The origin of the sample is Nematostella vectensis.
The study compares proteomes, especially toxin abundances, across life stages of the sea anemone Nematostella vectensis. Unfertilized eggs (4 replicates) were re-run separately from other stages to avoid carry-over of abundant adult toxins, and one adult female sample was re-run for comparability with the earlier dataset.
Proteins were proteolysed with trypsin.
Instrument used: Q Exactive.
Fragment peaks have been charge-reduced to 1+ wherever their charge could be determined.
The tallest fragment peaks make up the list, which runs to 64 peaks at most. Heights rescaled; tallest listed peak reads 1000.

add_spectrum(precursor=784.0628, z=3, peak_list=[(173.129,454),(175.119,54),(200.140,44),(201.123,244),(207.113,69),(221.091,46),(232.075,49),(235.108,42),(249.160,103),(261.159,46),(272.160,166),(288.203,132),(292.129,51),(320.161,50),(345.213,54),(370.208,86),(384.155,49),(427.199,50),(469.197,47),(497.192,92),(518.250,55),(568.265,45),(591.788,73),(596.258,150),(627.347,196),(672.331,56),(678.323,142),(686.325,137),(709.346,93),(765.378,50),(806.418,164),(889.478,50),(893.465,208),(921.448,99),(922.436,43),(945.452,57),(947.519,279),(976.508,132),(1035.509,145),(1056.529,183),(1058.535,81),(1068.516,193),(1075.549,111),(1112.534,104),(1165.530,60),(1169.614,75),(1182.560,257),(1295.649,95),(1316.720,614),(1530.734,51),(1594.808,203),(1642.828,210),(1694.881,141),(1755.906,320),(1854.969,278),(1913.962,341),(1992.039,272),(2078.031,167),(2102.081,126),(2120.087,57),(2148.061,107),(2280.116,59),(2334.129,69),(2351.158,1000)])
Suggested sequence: HTAVNYPLTDYVSYVPNAPTK
Assignment confidence: 0.90
Modifications: none
Calculated monoisotopic mass: 2349.1641 Da
Backbone bonds with an ion: 7 of 20
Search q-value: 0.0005
Protein match: Lipoxygenase domain-containing protein (NEMVEDRAFT_v1g233852, A8DV88)
Taxon: Nematostella vectensis
Precursor neutral mass: 2349.167 Da
Marked peaks:
y3+	345.213
y6+	627.347
b6+	686.325
y8+	889.478
y9+	976.508
y19++	1056.529
b10+	1112.534